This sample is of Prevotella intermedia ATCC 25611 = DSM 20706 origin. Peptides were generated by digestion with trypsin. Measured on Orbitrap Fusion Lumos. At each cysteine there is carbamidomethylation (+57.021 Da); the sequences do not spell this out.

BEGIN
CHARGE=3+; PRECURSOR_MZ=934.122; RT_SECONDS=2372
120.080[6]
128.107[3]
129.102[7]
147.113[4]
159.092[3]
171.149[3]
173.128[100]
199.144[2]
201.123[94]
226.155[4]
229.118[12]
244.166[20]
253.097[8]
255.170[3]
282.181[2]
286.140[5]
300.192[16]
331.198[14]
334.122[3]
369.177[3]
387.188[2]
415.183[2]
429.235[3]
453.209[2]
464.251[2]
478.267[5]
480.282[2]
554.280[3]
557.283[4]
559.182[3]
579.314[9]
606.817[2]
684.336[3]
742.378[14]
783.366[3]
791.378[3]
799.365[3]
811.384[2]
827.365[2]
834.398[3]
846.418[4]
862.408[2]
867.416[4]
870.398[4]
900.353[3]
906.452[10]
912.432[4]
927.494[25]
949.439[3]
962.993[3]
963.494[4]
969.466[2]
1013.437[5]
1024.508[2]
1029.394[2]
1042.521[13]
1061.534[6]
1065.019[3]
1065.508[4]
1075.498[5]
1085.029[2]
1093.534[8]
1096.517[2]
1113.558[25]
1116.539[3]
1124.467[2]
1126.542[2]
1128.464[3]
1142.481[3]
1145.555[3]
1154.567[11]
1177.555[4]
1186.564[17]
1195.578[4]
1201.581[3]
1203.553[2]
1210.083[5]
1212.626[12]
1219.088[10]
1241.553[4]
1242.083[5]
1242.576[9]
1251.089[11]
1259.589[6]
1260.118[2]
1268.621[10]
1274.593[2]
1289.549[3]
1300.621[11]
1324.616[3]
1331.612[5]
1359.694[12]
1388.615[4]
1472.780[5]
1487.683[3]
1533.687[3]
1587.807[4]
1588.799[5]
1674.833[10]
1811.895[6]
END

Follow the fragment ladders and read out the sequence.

The precursor at m/z 934.122, charge 3+, has a neutral mass of 2799.344 Da.

y ladder as read from the C-terminus, with water plus a proton (19.018) as the base:
y1 147.113: +128.095 = K
y2 244.166: +97.053 = P
y3 331.198: +87.032 = S
y4 478.267: +147.069 = F
y5 579.314: +101.047 = T
y6 742.378: +163.064 = Y
y8 927.494: +185.116 = possibly G + K (order not shown)
y9 1042.521: +115.027 = D
y10 1113.558: +71.037 = A
y11 1212.626: +99.068 = V
y12 1359.694: +147.068 = F
y13 1472.780: +113.086 = L/I
y14 1587.807: +115.027 = D
y15 1674.833: +87.026 = S
y16 1811.895: +137.062 = H
Gap from the last y ion to MH+: 988.46 = residues left unassigned

We read the b series from the N-terminus, starting from a proton (1.007):
b2 201.123: +200.116 = possibly L/I + S, or T + V (order not shown)
b3 300.192: +99.069 = V
b4 429.235: +129.043 = E

Between the cleavages of b 429.235 and y 1811.895, by the precursor mass: 560.23 = residues left unassigned

Putting the steps together: [gap 200.116]VE[gap 560.23]HSDLFVAD[gap 185.116]YTFSPK. This is not a full sequence. Mass does not tell L from I, so L stands for either.

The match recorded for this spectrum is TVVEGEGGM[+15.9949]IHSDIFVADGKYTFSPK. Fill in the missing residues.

Gap 200.116 -> TV (200.116)
Gap 560.23 -> GEGGM[+15.9949]I (560.226)
Gap 185.116 -> GK (185.116)
Calculated mass 2799.343 Da; observed 2799.344 Da.

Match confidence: almost certain
Annotation: 120.080 imm F | 129.102 y1-H2O | 147.113 y1 | 171.149 VV-CO internal | 173.128 a2 | 199.144 VV internal | 201.123 b2 | 226.155 y2-H2O | 229.118 VE internal | 244.166 y2 | 282.181 b3-H2O | 286.140 VEG internal | 300.192 b3 | 331.198 y3 | 415.183 VEGE internal | 429.235 b4 | 453.209 IHSD internal | 464.251 y8^2 | 478.267 y4 | 557.283 y10^2 | 579.314 y5 | 606.817 y11^2 | 742.378 y6 | 834.398 y23^3 | 867.416 y24^3 | 906.452 y16^2 | 927.494 y8 | 962.993 y17^2 | 963.494 y17^2 13C | 1024.508 y9-H2O | 1042.521 y9 | 1061.534 y20-CH4SO^2 | 1065.019 y19^2 | 1085.029 y20-NH3^2 | 1093.534 y20^2 | 1113.558 y10 | 1154.567 y22-CH4SO^2 | 1177.555 y22-H2O^2 | 1186.564 y22^2 | 1212.626 y11 | 1219.088 y23-CH4SO^2 | 1242.083 y23-H2O^2 | 1242.576 y23-NH3^2 | 1251.089 y23^2 | 1268.621 y24-CH4SO^2 | 1300.621 y24^2 | 1359.694 y12 | 1472.780 y13 | 1587.807 y14 | 1588.799 y14 13C | 1674.833 y15 | 1811.895 y16